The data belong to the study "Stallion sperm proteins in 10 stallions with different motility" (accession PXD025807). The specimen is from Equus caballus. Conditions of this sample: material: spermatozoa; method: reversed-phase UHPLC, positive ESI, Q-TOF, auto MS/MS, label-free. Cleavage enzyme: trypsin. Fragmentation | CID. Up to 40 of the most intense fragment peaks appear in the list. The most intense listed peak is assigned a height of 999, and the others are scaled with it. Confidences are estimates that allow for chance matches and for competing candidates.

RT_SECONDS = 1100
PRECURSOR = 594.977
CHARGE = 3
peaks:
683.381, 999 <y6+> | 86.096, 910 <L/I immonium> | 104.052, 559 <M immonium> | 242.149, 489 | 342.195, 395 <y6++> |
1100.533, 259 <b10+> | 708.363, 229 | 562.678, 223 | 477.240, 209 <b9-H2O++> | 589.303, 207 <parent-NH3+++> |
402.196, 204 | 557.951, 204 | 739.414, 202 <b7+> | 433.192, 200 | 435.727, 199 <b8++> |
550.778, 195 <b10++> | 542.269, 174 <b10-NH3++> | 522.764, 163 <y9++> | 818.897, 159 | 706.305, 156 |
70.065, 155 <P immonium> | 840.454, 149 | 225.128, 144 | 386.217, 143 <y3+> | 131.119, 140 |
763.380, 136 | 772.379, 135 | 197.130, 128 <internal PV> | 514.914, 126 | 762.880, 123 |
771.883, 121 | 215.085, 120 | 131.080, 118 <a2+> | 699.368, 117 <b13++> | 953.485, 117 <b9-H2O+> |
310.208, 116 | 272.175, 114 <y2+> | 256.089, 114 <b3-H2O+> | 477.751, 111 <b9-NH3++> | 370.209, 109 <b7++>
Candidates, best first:
1) ASDRPVLMTEPSLNPR (90%)
Modified residues: none; Molecular formula: C75H127N23O25S; Matched intensity: 64%; Source protein: Actin related protein T2 (ACTRT2, F7DVW3); Location: 102-117; Taxon: Equus caballus; Neutral mass: 1781.909 Da